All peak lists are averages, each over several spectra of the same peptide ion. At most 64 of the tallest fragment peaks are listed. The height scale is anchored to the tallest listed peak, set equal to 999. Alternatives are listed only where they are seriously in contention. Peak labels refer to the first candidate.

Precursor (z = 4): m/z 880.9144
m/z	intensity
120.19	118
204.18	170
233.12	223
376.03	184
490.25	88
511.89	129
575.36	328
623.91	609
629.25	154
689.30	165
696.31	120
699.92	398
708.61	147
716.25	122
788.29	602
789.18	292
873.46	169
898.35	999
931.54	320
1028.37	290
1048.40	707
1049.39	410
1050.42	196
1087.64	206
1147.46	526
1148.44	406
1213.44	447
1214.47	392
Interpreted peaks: y2 +GK at 204.18 | y4 +GD at 376.03 | y10 at 1028.37 | y11 +W at 1214.47 | y19³⁺ at 696.31 | y20²⁺ +S at 1087.64 | b7 at 788.29 | b9 +PY at 1048.40 | b10 +V at 1147.46 | b11²⁺ +V at 623.91 | y24-H2O³⁺ at 873.46 | b7 M+1 at 789.18 | b9 M+1 at 1049.39 | b10 M+1 at 1148.44
First choice: RPASNM[Oxidation]DPYVVTSLIAETTMLWEPSHSN[Deamidated]GDGK
Probability correct: 0.65
Alternative assignments: RPASN[Deamidated]M[Oxidation]DPYVVTSLIAETTMLWEPSHSNGDGK (0.25)
The fragments leave the site open.

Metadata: The sample material stems from Zea mays. Fragmentation was done with HCD. MS2 resolution: low (0.5 m/z tolerance).